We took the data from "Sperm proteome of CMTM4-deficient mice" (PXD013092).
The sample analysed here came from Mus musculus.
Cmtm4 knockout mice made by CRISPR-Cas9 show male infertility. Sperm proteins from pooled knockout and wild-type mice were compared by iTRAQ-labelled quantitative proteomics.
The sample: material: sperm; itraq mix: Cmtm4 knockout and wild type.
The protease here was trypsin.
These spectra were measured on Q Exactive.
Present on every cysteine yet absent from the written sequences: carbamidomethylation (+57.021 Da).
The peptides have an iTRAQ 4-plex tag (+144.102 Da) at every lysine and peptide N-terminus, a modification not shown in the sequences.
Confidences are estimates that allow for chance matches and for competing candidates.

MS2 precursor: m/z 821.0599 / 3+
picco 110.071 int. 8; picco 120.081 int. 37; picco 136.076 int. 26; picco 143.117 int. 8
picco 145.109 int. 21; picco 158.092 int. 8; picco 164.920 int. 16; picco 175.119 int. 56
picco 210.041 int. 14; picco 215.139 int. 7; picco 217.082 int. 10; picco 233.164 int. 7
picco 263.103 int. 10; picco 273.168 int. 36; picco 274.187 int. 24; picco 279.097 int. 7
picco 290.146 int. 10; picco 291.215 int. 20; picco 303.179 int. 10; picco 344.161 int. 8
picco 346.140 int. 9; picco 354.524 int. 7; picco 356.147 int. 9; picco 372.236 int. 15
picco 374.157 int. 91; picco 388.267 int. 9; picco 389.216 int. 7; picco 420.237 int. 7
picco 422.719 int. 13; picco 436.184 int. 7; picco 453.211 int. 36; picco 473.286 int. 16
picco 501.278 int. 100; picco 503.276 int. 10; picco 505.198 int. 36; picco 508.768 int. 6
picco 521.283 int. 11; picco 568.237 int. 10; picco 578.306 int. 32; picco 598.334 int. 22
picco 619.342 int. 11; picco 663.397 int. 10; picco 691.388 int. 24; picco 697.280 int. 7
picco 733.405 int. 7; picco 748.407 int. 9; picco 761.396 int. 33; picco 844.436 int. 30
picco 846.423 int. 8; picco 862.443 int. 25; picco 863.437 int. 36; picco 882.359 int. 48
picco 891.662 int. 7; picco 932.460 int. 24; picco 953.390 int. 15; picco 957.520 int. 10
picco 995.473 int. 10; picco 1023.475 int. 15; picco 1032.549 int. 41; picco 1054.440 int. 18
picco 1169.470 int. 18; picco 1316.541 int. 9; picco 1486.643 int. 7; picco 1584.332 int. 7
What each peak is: 175.119 y1 +R, 290.146 y2 +D, 453.211 y3 +Y, 568.237 y4 +D, 697.280 y5 +E, 882.359 y7 +GQ, 953.390 y8 +A, 1054.440 y9 +T, 1169.470 y10 +D, 1316.541 y11 +F, 1486.643 y13 +GL, 372.236 b3 +IGG, 501.278 b4 +E, 598.334 b5 +P, 761.396 b6 +Y, 862.443 b7 +T, 1032.549 b9 +LG, 158.092 y1-NH3, 436.184 y3-NH3, 844.436 b7-H2O, 957.520 b8-H2O, 473.286 a4, 733.405 a6, 215.139 internal TL, 217.082 internal DT, 263.103 internal FD, 279.097 internal DY, 120.081 Imm-F, 136.076 Imm-Y, 145.109 intact tag
First choice: IGGEPYTLGLFDTAGQEDYDR (secure)
Elemental formula: C106[13C]3H161N26[15N]O38
Theoretical neutral mass: 2460.1567 Da
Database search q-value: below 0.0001
Protein match: Cell division control protein 42 homolog (Cdc42, P60766)
Precursor neutral mass: 2460.158 Da
Order not fixed by the main ion series: I1-G3, G15-Q16